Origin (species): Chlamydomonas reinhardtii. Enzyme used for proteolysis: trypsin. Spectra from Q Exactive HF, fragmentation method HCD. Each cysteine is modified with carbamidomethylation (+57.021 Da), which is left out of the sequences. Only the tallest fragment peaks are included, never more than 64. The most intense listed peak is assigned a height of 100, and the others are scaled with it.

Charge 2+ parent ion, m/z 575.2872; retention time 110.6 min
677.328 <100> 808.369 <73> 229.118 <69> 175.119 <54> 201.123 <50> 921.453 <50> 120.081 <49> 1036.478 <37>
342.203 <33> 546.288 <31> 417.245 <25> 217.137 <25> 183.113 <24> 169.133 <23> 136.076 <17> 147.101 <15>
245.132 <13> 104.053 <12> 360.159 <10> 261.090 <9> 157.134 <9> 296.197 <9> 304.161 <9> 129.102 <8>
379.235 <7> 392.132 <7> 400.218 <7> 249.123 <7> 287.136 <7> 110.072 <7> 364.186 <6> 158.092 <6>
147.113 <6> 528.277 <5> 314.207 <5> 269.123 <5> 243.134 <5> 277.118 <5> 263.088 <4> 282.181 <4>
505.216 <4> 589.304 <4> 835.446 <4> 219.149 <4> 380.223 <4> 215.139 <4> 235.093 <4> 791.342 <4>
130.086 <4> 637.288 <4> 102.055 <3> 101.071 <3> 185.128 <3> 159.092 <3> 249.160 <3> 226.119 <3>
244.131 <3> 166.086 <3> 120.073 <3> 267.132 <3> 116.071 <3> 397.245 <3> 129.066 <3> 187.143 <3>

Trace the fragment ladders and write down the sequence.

Precursor neutral mass is 1148.560 Da (m/z 575.2872, charge state 2+).

y series | from C-terminus | start H2O + H+ (19.018):
y1 175.119: +156.101 = R
y2 304.161: +129.042 = E
y3 417.245: +113.084 = L/I
y4 546.288: +129.043 = E
y5 677.328: +131.040 = M
y6 808.369: +131.041 = M
y7 921.453: +113.084 = L/I
y8 1036.478: +115.025 = D
Taking the last y ion from MH+ leaves 113.09 = L/I

We read the b series from the N-terminus, starting from a proton (1.007):
b2 229.118: +228.111 = tentatively D + L/I, or E + V, or M + P, order unknown
b3 342.203: +113.085 = L/I

The spectrum matches LDLMMEIER, whose calculated mass is 1148.557 Da. The mass differences alone cannot distinguish L from I.

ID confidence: very high, 99%
Assigned peaks:
E immonium	102.06
M immonium	104.05
y1-NH3	158.09
y1	175.12
a2	201.12
internal EI-CO	215.14
internal LM-CO	217.14
b2	229.12
internal MM-CO	235.09
internal EI	243.13
internal LM	245.13
internal ME	261.09
internal MM	263.09
y2-NH3	287.14
y2	304.16
a3	314.21
b3	342.20
internal DLM	360.16
internal MME	392.13
y3-NH3	400.22
y3	417.25
internal LMME	505.22
y4-H2O	528.28
y4	546.29
y5	677.33
y6-NH3	791.34
y6	808.37
y7	921.45
y8	1036.48